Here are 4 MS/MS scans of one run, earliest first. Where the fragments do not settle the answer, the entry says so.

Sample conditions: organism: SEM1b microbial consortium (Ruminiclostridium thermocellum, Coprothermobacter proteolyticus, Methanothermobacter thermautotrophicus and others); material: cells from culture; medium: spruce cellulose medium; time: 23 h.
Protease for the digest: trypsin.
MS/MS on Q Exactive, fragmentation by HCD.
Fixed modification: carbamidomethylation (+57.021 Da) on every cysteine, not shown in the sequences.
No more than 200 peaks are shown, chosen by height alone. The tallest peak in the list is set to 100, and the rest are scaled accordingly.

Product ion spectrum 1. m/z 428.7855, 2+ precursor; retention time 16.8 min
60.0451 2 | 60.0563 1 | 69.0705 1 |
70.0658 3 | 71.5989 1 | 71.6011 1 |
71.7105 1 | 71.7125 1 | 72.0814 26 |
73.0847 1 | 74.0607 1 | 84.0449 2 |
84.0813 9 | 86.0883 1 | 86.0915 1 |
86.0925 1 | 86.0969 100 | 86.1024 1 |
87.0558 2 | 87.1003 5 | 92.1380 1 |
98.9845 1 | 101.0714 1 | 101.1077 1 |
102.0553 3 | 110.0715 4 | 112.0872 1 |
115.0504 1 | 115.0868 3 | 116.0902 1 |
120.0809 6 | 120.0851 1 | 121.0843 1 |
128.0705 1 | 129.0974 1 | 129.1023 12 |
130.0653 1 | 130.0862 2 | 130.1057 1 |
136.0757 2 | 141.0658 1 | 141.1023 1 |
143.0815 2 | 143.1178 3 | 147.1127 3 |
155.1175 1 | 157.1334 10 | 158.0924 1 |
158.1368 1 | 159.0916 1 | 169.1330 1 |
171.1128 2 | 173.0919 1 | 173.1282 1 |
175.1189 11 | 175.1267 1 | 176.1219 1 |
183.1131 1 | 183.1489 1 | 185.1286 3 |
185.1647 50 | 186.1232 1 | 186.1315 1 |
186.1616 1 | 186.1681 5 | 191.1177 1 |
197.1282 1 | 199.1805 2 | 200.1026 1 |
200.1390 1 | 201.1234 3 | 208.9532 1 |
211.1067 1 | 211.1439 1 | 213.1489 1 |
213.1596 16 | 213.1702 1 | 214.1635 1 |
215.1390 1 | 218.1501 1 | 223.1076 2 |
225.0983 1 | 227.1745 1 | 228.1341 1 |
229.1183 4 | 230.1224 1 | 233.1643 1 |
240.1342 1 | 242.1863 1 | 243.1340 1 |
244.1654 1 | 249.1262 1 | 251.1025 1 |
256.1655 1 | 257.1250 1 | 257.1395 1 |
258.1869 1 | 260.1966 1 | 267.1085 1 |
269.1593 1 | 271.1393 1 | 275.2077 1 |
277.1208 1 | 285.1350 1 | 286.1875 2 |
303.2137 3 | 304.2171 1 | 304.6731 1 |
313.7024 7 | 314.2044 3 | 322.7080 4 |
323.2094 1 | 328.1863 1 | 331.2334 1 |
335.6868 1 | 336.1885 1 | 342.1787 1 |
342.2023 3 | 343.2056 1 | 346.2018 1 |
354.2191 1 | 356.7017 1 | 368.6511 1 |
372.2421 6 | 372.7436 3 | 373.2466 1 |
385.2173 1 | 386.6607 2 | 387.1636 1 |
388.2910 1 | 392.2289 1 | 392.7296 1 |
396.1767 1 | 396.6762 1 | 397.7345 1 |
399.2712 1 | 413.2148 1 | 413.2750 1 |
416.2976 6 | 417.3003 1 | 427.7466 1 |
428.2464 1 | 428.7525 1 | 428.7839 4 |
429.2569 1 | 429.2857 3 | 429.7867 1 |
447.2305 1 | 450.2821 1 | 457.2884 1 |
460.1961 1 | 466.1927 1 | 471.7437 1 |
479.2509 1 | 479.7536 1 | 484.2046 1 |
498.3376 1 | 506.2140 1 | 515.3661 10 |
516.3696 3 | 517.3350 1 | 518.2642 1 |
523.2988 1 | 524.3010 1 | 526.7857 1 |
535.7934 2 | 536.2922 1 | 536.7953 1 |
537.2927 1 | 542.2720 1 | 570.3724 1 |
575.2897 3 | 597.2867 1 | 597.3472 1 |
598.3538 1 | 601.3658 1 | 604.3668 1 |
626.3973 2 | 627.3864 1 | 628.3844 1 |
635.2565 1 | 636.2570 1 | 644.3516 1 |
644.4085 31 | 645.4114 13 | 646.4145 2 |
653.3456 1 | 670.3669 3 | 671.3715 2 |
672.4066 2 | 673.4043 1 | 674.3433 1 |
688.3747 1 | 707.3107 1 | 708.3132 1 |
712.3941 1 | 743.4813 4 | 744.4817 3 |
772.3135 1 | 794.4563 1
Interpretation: LVEVIKR
Conf.: high
Could also be: none found
Theoretical neutral mass: 855.5542 Da | Share of listed intensity explained: 71% | Bonds covered: 6 of 6 | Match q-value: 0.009
Peak assignments:
Imm-V	72.0814
Imm-V isotope	73.0847
Imm-E-H2O	84.0449
Imm-K-NH3	84.0813
Imm-L/I	86.0969
Imm-L/I isotope	87.1003
Imm-K	101.1077
Imm-E	102.0553
Imm-R-NH3	112.0872
y(1)-NH3	158.0924
y(1)	175.1189
y(1) isotope	176.1219
a(2)	185.1647
VE-CO internal	201.1234
VE-H2O internal	211.1067
b(2)	213.1596
b(2) isotope	214.1635
VE internal	229.1183
VE internal isotope	230.1224
IK internal	242.1863
y(4)++	258.1869
y(2)-NH3	286.1875
y(2)	303.2137
y(2) isotope	304.2171
y(5)-H2O++	313.7024
y(5)-H2O++ isotope	314.2044
y(5)++	322.7080
y(5)++ isotope	323.2094
VEV internal	328.1863
b(3)	342.2023
b(3) isotope	343.2056
y(6)++	372.2421
y(6)++ isotope	372.7436
y(6)++ 2nd isotope	373.2466
y(3)-NH3	399.2712
y(3)	416.2976
y(3) isotope	417.3003
p++	428.7839
p++ isotope	429.2857
p++ 2nd isotope	429.7867
y(4)-NH3	498.3376
y(4)	515.3661
y(4) isotope	516.3696
y(5)-H2O	626.3973
y(5)-NH3	627.3864
y(5)-NH3 isotope	628.3844
y(5)	644.4085
y(5) isotope	645.4114
y(5) 2nd isotope	646.4145
y(6)	743.4813
y(6) isotope	744.4817

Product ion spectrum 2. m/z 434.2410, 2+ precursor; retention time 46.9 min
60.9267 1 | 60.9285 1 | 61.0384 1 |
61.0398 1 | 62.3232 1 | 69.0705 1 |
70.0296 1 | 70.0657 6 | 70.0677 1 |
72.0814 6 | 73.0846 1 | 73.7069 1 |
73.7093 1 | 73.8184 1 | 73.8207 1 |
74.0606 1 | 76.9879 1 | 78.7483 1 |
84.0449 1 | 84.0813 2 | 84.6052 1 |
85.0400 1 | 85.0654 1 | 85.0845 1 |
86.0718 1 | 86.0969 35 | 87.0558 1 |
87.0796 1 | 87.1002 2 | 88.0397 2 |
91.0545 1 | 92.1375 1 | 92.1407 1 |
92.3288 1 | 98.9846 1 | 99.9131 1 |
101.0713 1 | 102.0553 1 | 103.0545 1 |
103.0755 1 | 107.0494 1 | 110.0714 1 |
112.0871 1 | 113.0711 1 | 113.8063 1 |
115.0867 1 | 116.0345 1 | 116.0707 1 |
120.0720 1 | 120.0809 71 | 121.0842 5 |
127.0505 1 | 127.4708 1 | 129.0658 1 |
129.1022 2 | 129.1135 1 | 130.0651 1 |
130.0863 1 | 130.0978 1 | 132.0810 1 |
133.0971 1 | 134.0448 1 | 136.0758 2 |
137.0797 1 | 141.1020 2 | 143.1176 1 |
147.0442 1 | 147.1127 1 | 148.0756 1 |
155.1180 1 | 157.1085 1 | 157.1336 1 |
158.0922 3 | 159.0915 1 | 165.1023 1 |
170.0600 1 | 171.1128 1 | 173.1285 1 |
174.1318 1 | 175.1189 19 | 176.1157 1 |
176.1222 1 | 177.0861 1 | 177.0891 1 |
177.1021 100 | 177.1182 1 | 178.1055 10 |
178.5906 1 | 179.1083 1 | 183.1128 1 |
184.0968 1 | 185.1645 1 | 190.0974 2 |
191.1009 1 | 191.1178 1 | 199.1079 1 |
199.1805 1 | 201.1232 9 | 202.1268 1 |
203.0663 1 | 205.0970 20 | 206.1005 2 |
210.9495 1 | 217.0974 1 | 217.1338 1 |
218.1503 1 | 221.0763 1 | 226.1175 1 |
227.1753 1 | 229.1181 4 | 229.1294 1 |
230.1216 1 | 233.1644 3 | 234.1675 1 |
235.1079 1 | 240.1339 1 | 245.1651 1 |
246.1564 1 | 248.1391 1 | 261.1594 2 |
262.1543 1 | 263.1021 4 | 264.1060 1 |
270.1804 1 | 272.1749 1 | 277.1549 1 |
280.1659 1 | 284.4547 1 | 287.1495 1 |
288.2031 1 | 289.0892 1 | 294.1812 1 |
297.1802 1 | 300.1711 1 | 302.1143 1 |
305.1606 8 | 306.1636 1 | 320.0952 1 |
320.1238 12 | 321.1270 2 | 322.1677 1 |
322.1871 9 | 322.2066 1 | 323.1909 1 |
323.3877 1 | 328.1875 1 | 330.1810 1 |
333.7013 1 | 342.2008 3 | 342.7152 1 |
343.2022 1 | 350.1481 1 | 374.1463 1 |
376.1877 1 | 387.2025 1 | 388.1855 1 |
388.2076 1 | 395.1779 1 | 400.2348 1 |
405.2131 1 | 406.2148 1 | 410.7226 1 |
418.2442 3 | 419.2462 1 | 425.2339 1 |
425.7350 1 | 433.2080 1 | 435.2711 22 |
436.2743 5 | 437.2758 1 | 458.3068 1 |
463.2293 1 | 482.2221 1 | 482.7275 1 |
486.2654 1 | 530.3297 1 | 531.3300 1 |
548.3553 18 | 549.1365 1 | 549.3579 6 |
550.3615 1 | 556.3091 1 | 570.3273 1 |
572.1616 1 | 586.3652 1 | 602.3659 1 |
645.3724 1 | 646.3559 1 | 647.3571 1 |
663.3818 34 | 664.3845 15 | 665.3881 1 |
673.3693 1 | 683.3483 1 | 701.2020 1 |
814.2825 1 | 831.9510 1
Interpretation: GFDILFR
Conf.: very low
Could also be: GFDIIFR, very low
Peak assignments (best match):
Imm-L/I	86.0969
Imm-L/I isotope	87.1002
Imm-D	88.0397
Imm-R-NH3	112.0871
Imm-F	120.0809
Imm-F isotope	121.0842
Imm-R	129.1135
y(1)-H2O	157.1085
y(1)-NH3	158.0922
y(1)	175.1189
y(1) isotope	176.1222
a(2)	177.1021
a(2) isotope	178.1055
a(2) 2nd isotope	179.1083
IL-CO internal	199.1805
DI-CO internal	201.1232
DI-CO internal isotope	202.1268
b(2)	205.0970
b(2) isotope	206.1005
IL internal	227.1753
DI internal	229.1181
DI internal isotope	230.1216
LF-CO internal	233.1644
LF-CO internal isotope	234.1675
FD-CO internal	235.1079
LF internal	261.1594
FD internal	263.1021
FD internal isotope	264.1060
b(3)-H2O	302.1143
y(2)-NH3	305.1606
y(2)-NH3 isotope	306.1636
b(3)	320.1238
b(3) isotope	321.1270
y(2)	322.1871
y(2) isotope	323.1909
DIL internal	342.2008
DIL internal isotope	343.2022
FDI internal	376.1877
y(3)-NH3	418.2442
y(3)-NH3 isotope	419.2462
p-H2O++	425.2339
p-H2O++ isotope	425.7350
y(4)	548.3553
y(4) isotope	549.3579
y(4) 2nd isotope	550.3615
y(5)-H2O	645.3724
y(5)-NH3	646.3559
y(5)-NH3 isotope	647.3571
y(5)	663.3818
y(5) isotope	664.3845
y(5) 2nd isotope	665.3881

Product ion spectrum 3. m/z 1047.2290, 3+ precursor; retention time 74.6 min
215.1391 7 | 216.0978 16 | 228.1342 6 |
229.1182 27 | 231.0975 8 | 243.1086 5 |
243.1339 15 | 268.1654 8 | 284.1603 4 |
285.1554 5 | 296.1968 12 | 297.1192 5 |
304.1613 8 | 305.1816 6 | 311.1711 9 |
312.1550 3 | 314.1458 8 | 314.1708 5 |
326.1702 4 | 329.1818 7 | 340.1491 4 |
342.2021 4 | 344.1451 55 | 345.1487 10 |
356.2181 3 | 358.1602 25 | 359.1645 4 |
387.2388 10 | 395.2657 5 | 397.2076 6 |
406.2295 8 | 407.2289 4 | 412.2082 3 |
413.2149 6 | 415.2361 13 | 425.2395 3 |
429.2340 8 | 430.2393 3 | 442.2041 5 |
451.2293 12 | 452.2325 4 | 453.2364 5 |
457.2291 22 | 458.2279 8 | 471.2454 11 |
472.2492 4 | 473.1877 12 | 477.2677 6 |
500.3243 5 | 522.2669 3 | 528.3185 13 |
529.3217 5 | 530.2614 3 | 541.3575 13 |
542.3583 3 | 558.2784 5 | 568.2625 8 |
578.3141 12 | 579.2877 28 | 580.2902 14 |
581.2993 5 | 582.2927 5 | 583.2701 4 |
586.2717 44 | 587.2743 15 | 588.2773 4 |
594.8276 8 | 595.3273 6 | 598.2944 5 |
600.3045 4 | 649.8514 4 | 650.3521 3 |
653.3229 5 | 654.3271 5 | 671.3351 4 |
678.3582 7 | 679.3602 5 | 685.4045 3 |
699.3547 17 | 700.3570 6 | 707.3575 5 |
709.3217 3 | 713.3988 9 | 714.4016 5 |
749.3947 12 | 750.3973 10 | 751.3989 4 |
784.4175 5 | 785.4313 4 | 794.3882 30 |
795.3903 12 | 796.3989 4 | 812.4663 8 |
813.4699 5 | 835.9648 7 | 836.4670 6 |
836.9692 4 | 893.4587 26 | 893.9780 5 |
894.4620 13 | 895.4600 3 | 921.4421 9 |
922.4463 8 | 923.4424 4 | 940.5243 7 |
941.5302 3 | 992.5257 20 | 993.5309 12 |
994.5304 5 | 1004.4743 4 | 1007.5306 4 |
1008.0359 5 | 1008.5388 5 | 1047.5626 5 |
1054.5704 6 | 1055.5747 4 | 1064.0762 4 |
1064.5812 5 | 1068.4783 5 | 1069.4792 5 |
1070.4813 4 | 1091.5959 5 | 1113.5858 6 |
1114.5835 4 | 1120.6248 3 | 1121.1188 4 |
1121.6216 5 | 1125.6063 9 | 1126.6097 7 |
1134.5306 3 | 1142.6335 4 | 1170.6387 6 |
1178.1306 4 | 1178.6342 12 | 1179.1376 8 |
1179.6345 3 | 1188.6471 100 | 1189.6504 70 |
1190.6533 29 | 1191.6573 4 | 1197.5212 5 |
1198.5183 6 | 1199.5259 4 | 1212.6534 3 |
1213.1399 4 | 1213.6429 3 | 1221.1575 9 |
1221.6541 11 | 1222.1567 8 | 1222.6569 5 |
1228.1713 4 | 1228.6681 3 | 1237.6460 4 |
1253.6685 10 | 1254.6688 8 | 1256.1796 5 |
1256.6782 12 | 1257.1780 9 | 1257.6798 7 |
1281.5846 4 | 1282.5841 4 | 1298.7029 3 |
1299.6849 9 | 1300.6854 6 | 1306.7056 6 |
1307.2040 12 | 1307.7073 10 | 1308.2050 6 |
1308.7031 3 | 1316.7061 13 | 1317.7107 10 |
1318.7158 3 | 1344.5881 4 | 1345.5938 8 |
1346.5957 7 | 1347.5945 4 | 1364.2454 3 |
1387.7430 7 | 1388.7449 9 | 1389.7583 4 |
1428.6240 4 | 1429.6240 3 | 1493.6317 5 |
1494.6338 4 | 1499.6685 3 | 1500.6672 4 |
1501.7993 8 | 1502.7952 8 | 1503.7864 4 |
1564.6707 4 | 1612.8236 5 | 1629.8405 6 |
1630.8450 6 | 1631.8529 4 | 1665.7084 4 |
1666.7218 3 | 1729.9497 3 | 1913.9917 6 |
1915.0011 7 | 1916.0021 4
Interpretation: no confident match

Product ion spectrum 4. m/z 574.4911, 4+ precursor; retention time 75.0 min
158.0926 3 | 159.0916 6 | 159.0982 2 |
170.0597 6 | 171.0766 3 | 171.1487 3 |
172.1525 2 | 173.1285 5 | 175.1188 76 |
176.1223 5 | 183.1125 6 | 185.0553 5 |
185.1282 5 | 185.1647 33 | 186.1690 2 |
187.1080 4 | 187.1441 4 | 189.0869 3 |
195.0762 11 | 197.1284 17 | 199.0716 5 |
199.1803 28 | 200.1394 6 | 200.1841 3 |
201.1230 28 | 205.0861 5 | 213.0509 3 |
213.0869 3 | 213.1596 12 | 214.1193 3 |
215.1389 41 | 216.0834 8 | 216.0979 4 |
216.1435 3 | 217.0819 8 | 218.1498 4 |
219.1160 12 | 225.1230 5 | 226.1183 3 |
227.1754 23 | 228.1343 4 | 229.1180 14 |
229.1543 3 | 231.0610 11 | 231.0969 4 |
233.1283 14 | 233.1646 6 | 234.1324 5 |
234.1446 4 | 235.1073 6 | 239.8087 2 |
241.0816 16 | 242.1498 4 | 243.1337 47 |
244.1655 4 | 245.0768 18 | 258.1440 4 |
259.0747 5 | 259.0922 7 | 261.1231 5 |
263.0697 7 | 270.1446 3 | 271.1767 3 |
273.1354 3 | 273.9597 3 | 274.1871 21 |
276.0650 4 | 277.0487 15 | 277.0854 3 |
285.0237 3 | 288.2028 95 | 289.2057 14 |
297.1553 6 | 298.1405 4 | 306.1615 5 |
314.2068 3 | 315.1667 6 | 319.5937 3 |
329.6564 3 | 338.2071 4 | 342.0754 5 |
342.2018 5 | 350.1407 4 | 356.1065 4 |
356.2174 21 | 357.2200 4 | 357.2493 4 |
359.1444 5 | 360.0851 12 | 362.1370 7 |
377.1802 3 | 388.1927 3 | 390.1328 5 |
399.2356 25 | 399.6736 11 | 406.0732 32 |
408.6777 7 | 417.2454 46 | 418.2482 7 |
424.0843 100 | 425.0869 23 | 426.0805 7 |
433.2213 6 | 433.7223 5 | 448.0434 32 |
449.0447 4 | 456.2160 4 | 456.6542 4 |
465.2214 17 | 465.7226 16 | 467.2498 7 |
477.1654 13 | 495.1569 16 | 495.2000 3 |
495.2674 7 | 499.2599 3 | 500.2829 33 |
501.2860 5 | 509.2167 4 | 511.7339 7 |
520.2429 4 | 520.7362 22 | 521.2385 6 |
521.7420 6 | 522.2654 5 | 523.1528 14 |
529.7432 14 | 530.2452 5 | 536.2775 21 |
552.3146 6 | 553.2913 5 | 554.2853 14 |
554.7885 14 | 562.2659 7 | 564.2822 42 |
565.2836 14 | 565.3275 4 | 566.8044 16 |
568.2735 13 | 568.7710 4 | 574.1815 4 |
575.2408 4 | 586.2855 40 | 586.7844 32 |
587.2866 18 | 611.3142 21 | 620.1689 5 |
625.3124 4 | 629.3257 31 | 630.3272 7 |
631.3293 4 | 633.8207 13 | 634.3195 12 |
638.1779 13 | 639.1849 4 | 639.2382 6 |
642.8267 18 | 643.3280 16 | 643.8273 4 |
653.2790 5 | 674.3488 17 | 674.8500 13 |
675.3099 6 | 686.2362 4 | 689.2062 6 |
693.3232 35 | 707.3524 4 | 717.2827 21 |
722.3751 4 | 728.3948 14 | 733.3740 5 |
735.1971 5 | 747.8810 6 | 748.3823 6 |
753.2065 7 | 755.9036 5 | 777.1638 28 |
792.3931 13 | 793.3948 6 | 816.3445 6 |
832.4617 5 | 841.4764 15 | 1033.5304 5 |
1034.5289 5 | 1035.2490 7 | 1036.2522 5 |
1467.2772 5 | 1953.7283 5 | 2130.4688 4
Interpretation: no confident match